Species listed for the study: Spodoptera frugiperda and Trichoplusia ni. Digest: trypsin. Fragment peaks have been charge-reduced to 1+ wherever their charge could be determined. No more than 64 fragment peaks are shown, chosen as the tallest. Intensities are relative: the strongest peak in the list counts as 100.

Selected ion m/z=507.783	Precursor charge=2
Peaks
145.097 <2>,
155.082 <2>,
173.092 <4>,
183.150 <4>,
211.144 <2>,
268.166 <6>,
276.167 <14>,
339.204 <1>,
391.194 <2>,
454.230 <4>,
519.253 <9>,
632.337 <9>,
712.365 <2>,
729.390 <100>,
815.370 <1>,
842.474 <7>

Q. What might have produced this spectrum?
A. ATIPLQDTR
Probability correct: 99%

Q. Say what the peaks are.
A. {"y2": 276.167, "y3": 391.194, "y4": 519.253, "y5": 632.337, "y6": 729.390, "y7": 842.474, "b2": 173.092, "y6-NH3": 712.365, "b2-H2O": 155.082, "b3-H2O": 268.166, "a2": 145.097, "internal IP-CO": 183.150, "internal IP": 211.144, "internal PLQ": 339.204, "internal PLQD": 454.230}

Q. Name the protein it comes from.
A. G-protein-signaling modulator 2 (LOC113504072, A0A7E5WP89, Trichoplusia ni), residues 605 to 613.